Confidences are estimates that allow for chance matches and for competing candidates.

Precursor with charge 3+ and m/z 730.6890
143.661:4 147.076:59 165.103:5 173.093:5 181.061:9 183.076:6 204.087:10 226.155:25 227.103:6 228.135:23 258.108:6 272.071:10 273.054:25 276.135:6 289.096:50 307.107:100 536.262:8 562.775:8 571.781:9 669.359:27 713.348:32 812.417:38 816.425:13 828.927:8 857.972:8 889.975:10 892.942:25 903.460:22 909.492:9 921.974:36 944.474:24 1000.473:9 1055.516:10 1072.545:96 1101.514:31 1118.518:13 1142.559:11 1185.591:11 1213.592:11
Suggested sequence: KPGEASVFQQPKTQEEVC(+57.02)Q, probability 0.90
PTMs: carbamidomethylation on C18 | Molecular formula: C93H148N26O33S | Monoisotopic mass: 2189.0423 Da | Precursor mass error: +1.3 ppm | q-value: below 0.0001 | Protein match: Exocyst complex component 2 (Exoc2, Q9D4H1) | Protein's organism: Mus musculus | Precursor neutral mass: 2189.045 Da | Order taken from the database: K1-P2, G3-V7, P11-E16
Fragment ions: y1 = 147.076, y2 = 307.107, y9 = 1118.518, b2 = 226.155, b7 = 669.359, b8 = 816.425, b9 = 944.474, b10 = 1072.545, b16(2+) = 892.942, y2-H2O = 289.096, b10-NH3 = 1055.516, int. QE = 258.108, int. FQ = 276.135, int. PKTQEE = 713.348

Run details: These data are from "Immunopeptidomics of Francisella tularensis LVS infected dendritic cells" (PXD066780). Proteolytic digestion was not part of the sample preparation. Spectra from Q Exactive.